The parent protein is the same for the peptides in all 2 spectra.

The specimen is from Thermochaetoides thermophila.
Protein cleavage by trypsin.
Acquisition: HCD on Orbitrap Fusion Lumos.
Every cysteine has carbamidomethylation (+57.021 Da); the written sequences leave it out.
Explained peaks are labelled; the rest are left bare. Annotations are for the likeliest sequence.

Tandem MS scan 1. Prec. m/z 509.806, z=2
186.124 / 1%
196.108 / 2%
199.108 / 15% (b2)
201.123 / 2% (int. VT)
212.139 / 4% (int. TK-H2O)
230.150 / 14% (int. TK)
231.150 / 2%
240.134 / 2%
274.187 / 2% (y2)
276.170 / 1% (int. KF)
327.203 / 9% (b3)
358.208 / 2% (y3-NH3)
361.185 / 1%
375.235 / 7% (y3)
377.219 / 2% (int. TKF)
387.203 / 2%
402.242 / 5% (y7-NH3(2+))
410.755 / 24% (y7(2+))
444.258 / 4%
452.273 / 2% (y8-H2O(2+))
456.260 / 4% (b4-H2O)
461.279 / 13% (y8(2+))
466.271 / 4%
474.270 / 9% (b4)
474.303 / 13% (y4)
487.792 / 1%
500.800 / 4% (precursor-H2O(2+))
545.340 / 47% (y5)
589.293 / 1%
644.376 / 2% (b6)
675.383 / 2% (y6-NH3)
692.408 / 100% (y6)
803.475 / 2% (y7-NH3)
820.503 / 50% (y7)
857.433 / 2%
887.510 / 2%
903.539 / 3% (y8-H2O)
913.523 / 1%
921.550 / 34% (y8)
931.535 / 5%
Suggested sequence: PTKFAVTVR
Conf.: 0.99

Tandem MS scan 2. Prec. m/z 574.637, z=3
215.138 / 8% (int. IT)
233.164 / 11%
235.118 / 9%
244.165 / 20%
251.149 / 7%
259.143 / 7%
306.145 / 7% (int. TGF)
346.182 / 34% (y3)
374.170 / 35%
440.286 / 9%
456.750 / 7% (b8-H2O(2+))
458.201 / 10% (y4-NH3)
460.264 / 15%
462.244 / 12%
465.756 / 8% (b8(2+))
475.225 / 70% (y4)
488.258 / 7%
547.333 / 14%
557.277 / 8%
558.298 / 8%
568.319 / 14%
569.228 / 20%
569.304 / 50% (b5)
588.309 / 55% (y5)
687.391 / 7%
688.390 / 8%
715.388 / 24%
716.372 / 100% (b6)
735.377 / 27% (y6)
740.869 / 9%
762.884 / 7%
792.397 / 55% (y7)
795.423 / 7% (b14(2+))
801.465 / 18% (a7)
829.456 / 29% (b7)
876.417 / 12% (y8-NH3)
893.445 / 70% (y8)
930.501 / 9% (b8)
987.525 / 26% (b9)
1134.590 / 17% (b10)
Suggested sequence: RLPSN(+0.98)FITGFLEGRN
Conf.: 0.95

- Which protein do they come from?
  NADH-ubiquinone oxidoreductase B14 subunit-like protein (CTHT_0023140, G0S4Q3, Chaetomium thermophilum).

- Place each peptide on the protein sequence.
  PTKFAVTVR (5-13), RLPSNFITGFLEGRN (110-124).

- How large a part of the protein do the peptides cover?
  24 of its 124 residues (19%).